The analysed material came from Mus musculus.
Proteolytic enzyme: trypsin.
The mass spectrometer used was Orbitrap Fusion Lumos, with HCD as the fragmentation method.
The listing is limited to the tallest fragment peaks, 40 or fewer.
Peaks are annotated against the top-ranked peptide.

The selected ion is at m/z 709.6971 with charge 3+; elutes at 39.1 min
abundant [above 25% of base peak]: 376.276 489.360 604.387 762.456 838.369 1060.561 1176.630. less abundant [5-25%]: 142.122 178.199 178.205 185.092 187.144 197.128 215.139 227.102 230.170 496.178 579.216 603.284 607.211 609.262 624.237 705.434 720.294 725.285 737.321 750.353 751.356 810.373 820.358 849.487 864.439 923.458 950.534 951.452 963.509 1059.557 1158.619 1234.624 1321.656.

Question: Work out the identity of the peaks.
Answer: y1+ = 376.276; y2+ = 489.360; y3+ = 604.387; y4+ = 705.434; y5+ = 762.456; y6+ = 849.487; y7+ = 950.534; y9+ = 1176.630; b2+ = 215.139; b7+ = 838.369; b8+ = 951.452; y9-H2O+ = 1158.619; b2-H2O+ = 197.128; b7-H2O+ = 820.358; a2+ = 187.144; a7+ = 810.373; a8+ = 923.458; int. PE = 227.102; int. DQDH = 496.178; tag ion = 230.170

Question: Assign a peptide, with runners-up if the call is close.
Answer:
#1 LTQDQDHLPETSGTDIK[+229.1629] (prob. 99%)